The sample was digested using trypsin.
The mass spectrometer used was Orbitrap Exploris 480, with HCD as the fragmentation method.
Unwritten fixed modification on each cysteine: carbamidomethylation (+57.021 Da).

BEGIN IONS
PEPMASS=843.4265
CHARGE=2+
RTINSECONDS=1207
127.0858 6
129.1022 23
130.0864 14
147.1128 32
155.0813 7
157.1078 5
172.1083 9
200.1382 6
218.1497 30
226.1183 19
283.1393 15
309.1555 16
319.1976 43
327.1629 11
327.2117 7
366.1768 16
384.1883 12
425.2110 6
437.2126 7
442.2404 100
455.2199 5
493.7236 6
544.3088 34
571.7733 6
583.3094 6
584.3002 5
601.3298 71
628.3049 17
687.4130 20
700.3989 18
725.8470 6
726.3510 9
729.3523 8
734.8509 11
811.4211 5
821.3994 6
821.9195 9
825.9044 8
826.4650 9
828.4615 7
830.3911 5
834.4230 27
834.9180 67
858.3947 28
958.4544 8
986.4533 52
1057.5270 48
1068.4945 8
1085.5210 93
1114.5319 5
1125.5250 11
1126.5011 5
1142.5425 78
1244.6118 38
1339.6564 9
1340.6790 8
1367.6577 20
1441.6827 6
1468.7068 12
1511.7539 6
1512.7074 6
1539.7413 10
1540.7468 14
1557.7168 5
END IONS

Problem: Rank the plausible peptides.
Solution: RAVDGETEQVGPQTAK
Confidence in the match: 0.99

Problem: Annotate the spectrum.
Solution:
127.0858  GP-CO internal
129.1022  y1-H2O
130.0864  y1-NH3
147.1128  y1
155.0813  GP internal
200.1382  y2-H2O
218.1497  y2
226.1183  PQ internal
283.1393  GPQ internal
319.1976  y3
327.2117  b3
384.1883  GPQT internal
425.2110  b4-NH3
442.2404  b4
544.3088  y5
571.7733  b11++
584.3002  y6-NH3
601.3298  y6
628.3049  b6
700.3989  y7
725.8470  b14-H2O++
726.3510  b14-H2O++ 13C
729.3523  b7
734.8509  b14++
828.4615  y8
834.4230  p-H2O++
834.9180  p-NH3++
858.3947  b8
958.4544  a9
986.4533  b9
1057.5270  a10
1068.4945  b10-NH3
1085.5210  b10
1125.5250  b11-NH3
1142.5425  b11
1244.6118  y12
1339.6564  a13
1367.6577  b13
1441.6827  y14-NH3
1468.7068  b14
1511.7539  a15
1512.7074  y15-NH3
1539.7413  b15
1540.7468  b15 13C

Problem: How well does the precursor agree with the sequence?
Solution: The calculated m/z is 843.4263, so the error is +0.2 ppm.

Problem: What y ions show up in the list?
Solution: y1, y2, y3, y5, y6, y7, y8 and y12.

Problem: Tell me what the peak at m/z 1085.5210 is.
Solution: m/z 1085.5210: b10, the first 10 residues (RAVDGETEQV), charge 1+.